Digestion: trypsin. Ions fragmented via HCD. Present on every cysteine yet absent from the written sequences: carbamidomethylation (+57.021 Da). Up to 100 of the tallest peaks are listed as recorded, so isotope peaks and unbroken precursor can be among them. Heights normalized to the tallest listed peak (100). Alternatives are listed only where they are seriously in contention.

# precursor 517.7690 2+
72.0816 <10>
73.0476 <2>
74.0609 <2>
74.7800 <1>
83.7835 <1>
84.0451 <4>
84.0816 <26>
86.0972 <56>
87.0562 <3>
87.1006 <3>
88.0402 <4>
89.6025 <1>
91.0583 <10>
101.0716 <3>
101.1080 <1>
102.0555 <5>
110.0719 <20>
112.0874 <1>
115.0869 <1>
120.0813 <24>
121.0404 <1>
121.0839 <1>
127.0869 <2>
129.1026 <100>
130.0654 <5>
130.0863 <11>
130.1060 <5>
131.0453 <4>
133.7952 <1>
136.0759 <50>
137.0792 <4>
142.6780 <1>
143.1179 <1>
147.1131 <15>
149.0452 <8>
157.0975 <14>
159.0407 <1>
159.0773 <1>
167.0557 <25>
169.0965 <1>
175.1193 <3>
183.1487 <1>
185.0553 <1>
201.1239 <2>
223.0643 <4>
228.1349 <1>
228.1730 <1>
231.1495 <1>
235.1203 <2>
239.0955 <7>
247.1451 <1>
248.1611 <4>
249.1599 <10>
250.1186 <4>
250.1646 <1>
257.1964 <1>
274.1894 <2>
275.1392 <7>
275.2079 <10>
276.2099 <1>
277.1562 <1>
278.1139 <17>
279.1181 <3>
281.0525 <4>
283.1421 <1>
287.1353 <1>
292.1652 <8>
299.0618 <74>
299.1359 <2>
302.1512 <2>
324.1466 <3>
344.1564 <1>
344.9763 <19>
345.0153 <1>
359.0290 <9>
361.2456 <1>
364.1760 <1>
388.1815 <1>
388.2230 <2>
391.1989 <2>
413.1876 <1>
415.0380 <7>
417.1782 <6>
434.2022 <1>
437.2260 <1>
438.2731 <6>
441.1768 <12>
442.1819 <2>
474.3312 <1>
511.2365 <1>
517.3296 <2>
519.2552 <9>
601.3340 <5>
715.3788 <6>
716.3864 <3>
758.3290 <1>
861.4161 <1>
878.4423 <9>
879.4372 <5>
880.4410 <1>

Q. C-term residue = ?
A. The residue is lysine (K).

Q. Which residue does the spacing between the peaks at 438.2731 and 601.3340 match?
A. A gap of 163.0609 fits tyrosine (Y), residue mass 163.0633.

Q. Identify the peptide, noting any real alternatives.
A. (+43.01)-IYNYYKK
Estimated confidence: very high

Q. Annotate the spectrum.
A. y1+ 147.11, y2+ 275.21, y3+ 438.27, y4+ 601.33, y5+ 715.38, y6+ 878.44, b1+ 157.10, b3+ 434.20, y1-NH3+ 130.09, y2-H2O+ 257.20, y6-NH3+ 861.42, b2-H2O+ 302.15, b3-NH3+ 417.18, a1+ 129.10, a2+ 292.17, int(YN-CO) 250.12, int(YN) 278.11, int(YNY) 441.18, immonium K-NH3 84.08, immonium L/I 86.10, immonium N 87.06, immonium K 101.11, immonium Y 136.08, immonium L/I isotope 87.10, a1+ isotope 130.11, immonium Y isotope 137.08, y2+ isotope 276.21, int(YN) isotope 279.12, int(YNY) isotope 442.18, y5+ isotope 716.39

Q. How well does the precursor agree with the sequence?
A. Expected m/z 517.7689; deviation +0.2 ppm.

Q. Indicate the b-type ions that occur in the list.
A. b1 and b3.

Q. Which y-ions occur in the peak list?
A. y1, y2, y3, y4, y5 and y6.